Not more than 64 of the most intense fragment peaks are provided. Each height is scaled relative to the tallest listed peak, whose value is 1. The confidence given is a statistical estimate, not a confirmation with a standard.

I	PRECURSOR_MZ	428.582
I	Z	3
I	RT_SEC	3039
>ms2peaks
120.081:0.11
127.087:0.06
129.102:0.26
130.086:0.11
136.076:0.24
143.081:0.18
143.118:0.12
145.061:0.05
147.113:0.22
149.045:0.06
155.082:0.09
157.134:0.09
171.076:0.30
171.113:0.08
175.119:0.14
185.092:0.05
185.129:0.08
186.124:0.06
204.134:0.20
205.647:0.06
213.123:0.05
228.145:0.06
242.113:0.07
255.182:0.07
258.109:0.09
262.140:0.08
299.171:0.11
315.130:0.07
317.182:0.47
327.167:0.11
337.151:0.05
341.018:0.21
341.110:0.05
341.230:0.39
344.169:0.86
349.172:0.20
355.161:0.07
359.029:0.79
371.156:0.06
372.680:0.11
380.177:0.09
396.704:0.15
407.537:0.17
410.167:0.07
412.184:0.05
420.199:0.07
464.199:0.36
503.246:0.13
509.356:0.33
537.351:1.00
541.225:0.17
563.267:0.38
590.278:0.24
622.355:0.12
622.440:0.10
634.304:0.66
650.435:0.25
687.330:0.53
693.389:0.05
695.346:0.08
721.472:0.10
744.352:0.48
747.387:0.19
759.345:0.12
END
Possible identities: {"ARIPVIAVDSDK": 0.99}
PTMs: none; Chemical formula: C56H98N16O18; Calculated mass: 1282.7245 Da; Matched intensity: 38%; Protein match: Peroxisomal bifunctional enzyme (EHHADH, Q08426); Residues: 319-330; Taxon: Homo sapiens; Precursor neutral mass: 1282.724 Da; Stretches of unproven order: A1-R2, P4-V5
Annotation:
ion	m/z
b5	537.351
y6	634.304
b3	341.230
y5	563.267
y4	464.199
a5	509.356
y1-18	129.102
b6	650.435
y1	147.113
y3	349.172
y7	747.387
y1-17	130.086
b7	721.472
a6	622.440
y2	262.140
b2	228.145

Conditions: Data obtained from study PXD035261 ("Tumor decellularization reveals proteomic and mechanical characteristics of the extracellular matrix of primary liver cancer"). The sample was obtained from Homo sapiens. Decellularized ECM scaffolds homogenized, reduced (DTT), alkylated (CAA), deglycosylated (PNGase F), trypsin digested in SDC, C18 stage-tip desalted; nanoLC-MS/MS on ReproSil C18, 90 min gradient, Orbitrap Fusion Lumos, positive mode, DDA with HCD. The digesting enzyme was trypsin. Instrument and fragmentation method: Orbitrap Fusion Lumos, HCD.